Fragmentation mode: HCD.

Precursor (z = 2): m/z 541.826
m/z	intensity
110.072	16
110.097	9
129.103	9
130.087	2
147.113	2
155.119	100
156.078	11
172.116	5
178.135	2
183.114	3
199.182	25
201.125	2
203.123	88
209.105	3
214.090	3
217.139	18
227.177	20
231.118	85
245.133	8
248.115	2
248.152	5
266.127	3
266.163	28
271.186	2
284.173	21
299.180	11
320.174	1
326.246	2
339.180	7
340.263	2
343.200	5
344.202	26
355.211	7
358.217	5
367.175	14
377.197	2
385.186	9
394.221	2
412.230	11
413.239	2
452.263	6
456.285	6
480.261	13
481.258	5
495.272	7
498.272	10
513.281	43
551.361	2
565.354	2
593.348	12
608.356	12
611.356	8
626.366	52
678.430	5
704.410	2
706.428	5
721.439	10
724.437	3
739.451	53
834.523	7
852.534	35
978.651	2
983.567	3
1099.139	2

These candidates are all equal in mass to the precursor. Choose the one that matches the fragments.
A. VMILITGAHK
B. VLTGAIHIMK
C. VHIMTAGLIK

Choose A, VMILITGAHK.

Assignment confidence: secure
Ions assigned: 110.07 = immonium H | 129.10 = y1-H2O | 130.09 = y1-NH3 | 147.11 = y1 | 199.18 = int(IL-CO) | 203.12 = a2 | 209.11 = int(AH) | 217.14 = int(MI-CO) | 227.18 = int(IL) | 231.12 = b2 | 245.13 = int(MI) | 266.13 = int(GAH) | 266.16 = y2-H2O | 284.17 = y2 | 340.26 = int(ILI) | 343.20 = int(ITGA) | 344.20 = b3 | 355.21 = y3 | 358.22 = int(MIL) | 367.18 = int(TGAH) | 394.22 = y4-H2O | 412.23 = y4 | 495.27 = y5-H2O | 513.28 = y5 | 608.36 = y6-H2O | 626.37 = y6 | 721.44 = y7-H2O | 739.45 = y7 | 834.52 = y8-H2O | 852.53 = y8 | 983.57 = y9